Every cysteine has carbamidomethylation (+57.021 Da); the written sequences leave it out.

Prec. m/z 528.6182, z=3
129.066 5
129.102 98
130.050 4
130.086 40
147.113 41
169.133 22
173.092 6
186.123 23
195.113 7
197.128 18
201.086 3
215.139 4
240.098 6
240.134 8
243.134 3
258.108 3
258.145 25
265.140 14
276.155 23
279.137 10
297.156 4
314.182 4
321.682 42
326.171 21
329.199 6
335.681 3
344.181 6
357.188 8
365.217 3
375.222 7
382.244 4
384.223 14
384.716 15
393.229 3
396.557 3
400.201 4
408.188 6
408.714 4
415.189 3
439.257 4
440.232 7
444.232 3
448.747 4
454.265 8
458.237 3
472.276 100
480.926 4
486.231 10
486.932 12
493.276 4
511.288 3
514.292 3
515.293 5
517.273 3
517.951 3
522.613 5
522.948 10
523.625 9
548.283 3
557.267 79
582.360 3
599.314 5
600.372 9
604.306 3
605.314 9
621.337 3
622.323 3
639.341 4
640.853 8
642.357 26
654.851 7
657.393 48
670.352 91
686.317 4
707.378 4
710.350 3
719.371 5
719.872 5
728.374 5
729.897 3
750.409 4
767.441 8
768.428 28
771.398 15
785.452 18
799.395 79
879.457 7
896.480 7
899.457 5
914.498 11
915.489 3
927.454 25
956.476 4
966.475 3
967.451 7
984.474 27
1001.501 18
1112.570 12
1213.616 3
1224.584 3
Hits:
- AEREALEQGKPVEK (confident, 99%)
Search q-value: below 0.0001; Protein's organism: Trichoplusia ni
Matched peaks: 472.276 = y4; 129.102 = y1-18; 670.352 = b6; 799.395 = b7; 557.267 = b5; 657.393 = y6; 147.113 = y1; 130.086 = y1-17; 768.428 = y7-17; 984.474 = b9; 642.357 = a6; 927.454 = b8; 258.145 = y2-18; 186.123 = internal-GK; 276.155 = y2; 169.133 = internal-PV-28; 326.171 = internal-PVE; 197.128 = internal-PV; 785.452 = y7; 771.398 = a7; 384.716 = y7-17(2+); 384.223 = y7-18(2+); 1112.570 = b10; 914.498 = y8; 486.231 = b4; 522.948 = precursor-18(3+) 13C; 279.137 = b5(2+); 605.314 = b11(2+); 600.372 = y5; 357.188 = b3; 767.441 = y7-18; 454.265 = y4-18; 967.451 = b9-17; 375.222 = y3; 654.851 = b12(2+); 896.480 = y8-18; 240.098 = internal-EQ-18; 173.092 = a2; 329.199 = y6(2+); 522.613 = precursor-18(3+); 899.457 = a8; 719.872 = b13(2+) 13C; 719.371 = b13(2+); 956.476 = a9; 448.747 = y8-18(2+); 382.244 = internal-GKPV; 314.182 = internal-QGK; 215.139 = internal-LE-28; 400.201 = b7(2+); 201.086 = b2; 335.681 = b6(2+); 243.134 = internal-LE; 458.237 = a4; 258.108 = internal-EQ; 393.229 = y7(2+); 514.292 = y9(2+); 582.360 = y5-18

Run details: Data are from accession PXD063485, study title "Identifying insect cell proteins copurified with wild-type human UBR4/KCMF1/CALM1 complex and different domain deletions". Sample origin: Trichoplusia ni. Sample conditions: strain: High Five cells; material: purified recombinant human UBR4/KCMF1/CALM1 complex with copurified insect proteins; extract: HisTrap affinity and size-exclusion purification. The peptides result from digestion with trypsin. Instrument: Orbitrap Exploris 480; fragmentation: HCD.